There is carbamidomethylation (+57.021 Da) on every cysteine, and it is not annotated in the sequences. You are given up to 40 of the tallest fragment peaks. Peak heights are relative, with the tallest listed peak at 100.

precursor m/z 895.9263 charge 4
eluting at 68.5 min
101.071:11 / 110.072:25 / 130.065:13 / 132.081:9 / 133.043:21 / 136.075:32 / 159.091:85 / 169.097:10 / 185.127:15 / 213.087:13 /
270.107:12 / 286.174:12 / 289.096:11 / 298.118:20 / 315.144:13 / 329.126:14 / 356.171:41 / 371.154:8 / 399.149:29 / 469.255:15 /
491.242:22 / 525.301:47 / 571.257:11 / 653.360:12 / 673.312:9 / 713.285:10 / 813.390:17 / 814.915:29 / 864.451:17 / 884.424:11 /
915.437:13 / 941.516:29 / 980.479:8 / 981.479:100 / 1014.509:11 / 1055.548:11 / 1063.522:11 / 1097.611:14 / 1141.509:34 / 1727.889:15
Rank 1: AFHLFCLR[+10.0083]PALYEVPDGEWQCPACQPATAR[+10.0083] (90%)
Elemental formula: C147[13C]12H234N36[15N]8O44S3; Calculated mass: 3579.6753 Da; Intensity explained: 83%; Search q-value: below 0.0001; Organism: Homo sapiens; Neutral mass: 3579.676 Da
Ions assigned:
* 101.071 = immonium Q
* 110.072 = immonium H
* 133.043 = immonium C(cam)
* 136.075 = immonium Y
* 159.091 = immonium W
* 169.097 = int(PA)
* 185.127 = y1
* 213.087 = int(PD)
* 270.107 = int(PDG)
* 289.096 = int(QC)
* 315.144 = int(WQ)
* 329.126 = int(CPA)
* 356.171 = b3
* 399.149 = int(PDGE)
* 469.255 = b4
* 491.242 = y9^2
* 525.301 = y5
* 571.257 = y10^2
* 653.360 = y6
* 713.285 = int(PDGEWQ)
* 813.390 = y7
* 814.915 = b13^2
* 864.451 = b14^2
* 884.424 = y8
* 981.479 = y9
* 1055.548 = b8
* 1063.522 = b18^2
* 1141.509 = y10
* 1727.889 = b14

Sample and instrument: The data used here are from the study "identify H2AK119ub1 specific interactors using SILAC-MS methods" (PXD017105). The sample derives from Homo sapiens. SILAC-labelled 293T nuclear extract; pull-down with biotinylated H2A or H2AK119ub1 mononucleosomes on streptavidin beads; light and heavy eluates combined, in-gel digested; nano-LC-MS/MS on Easy nLC 1000 with Q Exactive. Sample details: strain: HEK293T; material: nuclear extract pull-down; extract: mononucleosome pull-down, in-gel digest; bait: H2AK119ub1 mononucleosome and unmodified H2A mononucleosome mixed. Proteins were digested with trypsin. Acquisition: HCD on Q Exactive.